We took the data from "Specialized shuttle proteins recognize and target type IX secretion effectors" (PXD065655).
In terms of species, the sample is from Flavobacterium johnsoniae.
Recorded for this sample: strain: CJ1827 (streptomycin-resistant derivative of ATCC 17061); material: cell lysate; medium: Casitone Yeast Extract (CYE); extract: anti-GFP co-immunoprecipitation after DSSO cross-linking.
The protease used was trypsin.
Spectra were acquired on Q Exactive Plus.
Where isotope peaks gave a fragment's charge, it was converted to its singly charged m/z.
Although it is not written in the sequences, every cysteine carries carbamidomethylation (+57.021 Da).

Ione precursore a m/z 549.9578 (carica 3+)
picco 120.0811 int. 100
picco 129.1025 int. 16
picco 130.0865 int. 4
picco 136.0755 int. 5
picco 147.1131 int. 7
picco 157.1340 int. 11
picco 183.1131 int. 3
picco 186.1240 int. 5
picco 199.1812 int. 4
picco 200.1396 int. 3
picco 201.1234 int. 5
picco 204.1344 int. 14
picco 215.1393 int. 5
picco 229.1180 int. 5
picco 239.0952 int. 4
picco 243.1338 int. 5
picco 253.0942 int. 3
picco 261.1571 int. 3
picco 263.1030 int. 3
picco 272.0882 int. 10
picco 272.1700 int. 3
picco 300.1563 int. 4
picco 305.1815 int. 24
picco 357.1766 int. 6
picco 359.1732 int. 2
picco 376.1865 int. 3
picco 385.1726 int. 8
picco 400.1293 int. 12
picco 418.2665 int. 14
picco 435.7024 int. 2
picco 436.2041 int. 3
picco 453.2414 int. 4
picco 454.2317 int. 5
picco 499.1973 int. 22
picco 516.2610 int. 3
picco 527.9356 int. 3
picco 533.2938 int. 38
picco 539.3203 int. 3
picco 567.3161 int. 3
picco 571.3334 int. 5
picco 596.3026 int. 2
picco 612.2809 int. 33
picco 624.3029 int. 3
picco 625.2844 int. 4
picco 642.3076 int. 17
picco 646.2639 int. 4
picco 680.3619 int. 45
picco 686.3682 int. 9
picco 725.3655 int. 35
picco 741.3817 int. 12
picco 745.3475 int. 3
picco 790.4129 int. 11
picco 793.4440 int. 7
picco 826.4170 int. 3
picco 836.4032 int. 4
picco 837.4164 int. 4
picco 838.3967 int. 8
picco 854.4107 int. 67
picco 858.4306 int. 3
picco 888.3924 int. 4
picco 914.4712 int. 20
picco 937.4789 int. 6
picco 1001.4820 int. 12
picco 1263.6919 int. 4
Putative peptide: (fo)-ENIKEVNIFDITGK (confidence 0.90)
Calculated mass: 1646.8516 Da
Error: +0.0 ppm
Cleavages seen: 11 of 13
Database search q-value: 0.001
From protein: T9SS sorting signal type C domain-containing protein (SAMN05444388_1341, A0A1M5WDX0)
Organism: Flavobacterium johnsoniae
Matched peaks:
picco 120.0811 int. 100 [Imm-F]
picco 129.1025 int. 16 [y_1-H2O]
picco 130.0865 int. 4 [y_1-NH3]
picco 136.0755 int. 5 [unknown]
picco 147.1131 int. 7 [y_1]
picco 157.1340 int. 11 [unknown]
picco 183.1131 int. 3 [unknown]
picco 186.1240 int. 5 [y_2-H2O]
picco 199.1812 int. 4 [unknown]
picco 200.1396 int. 3 [unknown]
picco 201.1234 int. 5 [y_4-NH3++]
picco 204.1344 int. 14 [y_2]
picco 215.1393 int. 5 [internal IT]
picco 229.1180 int. 5 [internal EV]
picco 239.0952 int. 4 [unknown]
picco 243.1338 int. 5 [unknown]
picco 253.0942 int. 3 [unknown]
picco 261.1571 int. 3 [unknown]
picco 263.1030 int. 3 [internal FD]
picco 272.0882 int. 10 [b_2]
picco 272.1700 int. 3 [unknown]
picco 300.1563 int. 4 [unknown]
picco 305.1815 int. 24 [y_3]
picco 357.1766 int. 6 [a_3]
picco 359.1732 int. 2 [unknown]
picco 376.1865 int. 3 [internal IFD]
picco 385.1726 int. 8 [b_3]
picco 400.1293 int. 12 [unknown]
picco 418.2665 int. 14 [y_4]
picco 435.7024 int. 2 [unknown]
picco 436.2041 int. 3 [unknown]
picco 453.2414 int. 4 [unknown]
picco 454.2317 int. 5 [unknown]
picco 499.1973 int. 22 [unknown]
picco 516.2610 int. 3 [unknown]
picco 527.9356 int. 3 [unknown]
picco 533.2938 int. 38 [y_5]
picco 539.3203 int. 3 [unknown]
picco 567.3161 int. 3 [unknown]
picco 571.3334 int. 5 [unknown]
picco 596.3026 int. 2 [unknown]
picco 612.2809 int. 33 [unknown]
picco 624.3029 int. 3 [b_5-H2O]
picco 625.2844 int. 4 [b_5-NH3]
picco 642.3076 int. 17 [b_5]
picco 646.2639 int. 4 [unknown]
picco 680.3619 int. 45 [y_6]
picco 686.3682 int. 9 [unknown]
picco 725.3655 int. 35 [unknown]
picco 741.3817 int. 12 [b_6]
picco 745.3475 int. 3 [unknown]
picco 790.4129 int. 11 [unknown]
picco 793.4440 int. 7 [y_7]
picco 826.4170 int. 3 [unknown]
picco 836.4032 int. 4 [unknown]
picco 837.4164 int. 4 [b_7-H2O]
picco 838.3967 int. 8 [b_7-NH3]
picco 854.4107 int. 67 [unknown]
picco 858.4306 int. 3 [unknown]
picco 888.3924 int. 4 [unknown]
picco 914.4712 int. 20 [unknown]
picco 937.4789 int. 6 [unknown]
picco 1001.4820 int. 12 [unknown]
picco 1263.6919 int. 4 [y_11]